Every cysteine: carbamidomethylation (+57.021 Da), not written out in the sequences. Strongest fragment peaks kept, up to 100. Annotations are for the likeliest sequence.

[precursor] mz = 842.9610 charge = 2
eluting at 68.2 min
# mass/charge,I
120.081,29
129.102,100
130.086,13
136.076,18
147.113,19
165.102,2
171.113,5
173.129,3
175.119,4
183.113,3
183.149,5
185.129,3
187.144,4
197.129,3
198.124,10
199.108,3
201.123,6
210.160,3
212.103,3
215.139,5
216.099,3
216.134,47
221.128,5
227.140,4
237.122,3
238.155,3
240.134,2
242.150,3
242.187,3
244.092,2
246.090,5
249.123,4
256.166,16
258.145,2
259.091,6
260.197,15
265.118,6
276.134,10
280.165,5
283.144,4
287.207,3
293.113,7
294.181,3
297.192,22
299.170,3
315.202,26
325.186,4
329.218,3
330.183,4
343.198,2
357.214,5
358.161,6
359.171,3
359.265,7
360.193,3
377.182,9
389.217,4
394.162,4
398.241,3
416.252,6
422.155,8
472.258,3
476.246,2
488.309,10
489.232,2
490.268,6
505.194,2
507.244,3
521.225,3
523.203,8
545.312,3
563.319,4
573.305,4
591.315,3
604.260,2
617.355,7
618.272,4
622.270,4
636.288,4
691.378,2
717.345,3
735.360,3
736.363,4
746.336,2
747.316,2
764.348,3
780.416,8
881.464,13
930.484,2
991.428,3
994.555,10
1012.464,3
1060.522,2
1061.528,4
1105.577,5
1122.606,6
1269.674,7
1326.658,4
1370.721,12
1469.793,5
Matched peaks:
147.11	y1 +K
260.20	y2 +L
359.27	y3 +V
488.31	y4 +E
617.36	y5 +E
780.42	y6 +Y
881.46	y7 +T
994.56	y8 +L
1122.61	y9 +Q
1269.67	y10 +F
1370.72	y11 +T
1469.79	y12 +V
216.13	b2 +SK
315.20	b3 +V
416.25	b4 +T
563.32	b5 +F
691.38	b6 +Q
1326.66	b11
129.10	y1-H2O
130.09	y1-NH3
242.19	y2-H2O
1105.58	y9-NH3
198.12	b2-H2O
199.11	b2-NH3
297.19	b3-H2O
398.24	b4-H2O
545.31	b5-H2O
287.21	a3
173.13	internal VT-CO
183.11	internal VT-H2O
187.14	internal LT-CO
197.13	internal LT-H2O
201.12	internal VT
215.14	internal LT
221.13	internal TF-CO
237.12	internal TY-CO
242.15	internal QL
249.12	internal TF
259.09	internal EE
265.12	internal TY
276.13	internal FQ
293.11	internal YE
325.19	internal QLT-H2O
329.22	internal KVT
343.20	internal QLT
358.16	internal EEV
359.17	internal TFQ-H2O
377.18	internal TFQ
389.22	internal FQL
394.16	internal TYE
422.16	internal YEE
490.27	internal TFQL
507.24	internal LTYE
521.23	internal YEEV
523.20	internal TYEE
120.08	immonium F
136.08	immonium Y
Proposed peptide: SKVTFQLTYEEVLK
How sure: firm
Mods: none
Theoretical neutral mass: 1683.9083 Da
Bond coverage: 12 of 13
Observed mass: 1683.907 Da
Order not fixed by the main ion series: S1-K2

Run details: The proteins were cleaved with trypsin. Acquisition instrument: Q Exactive.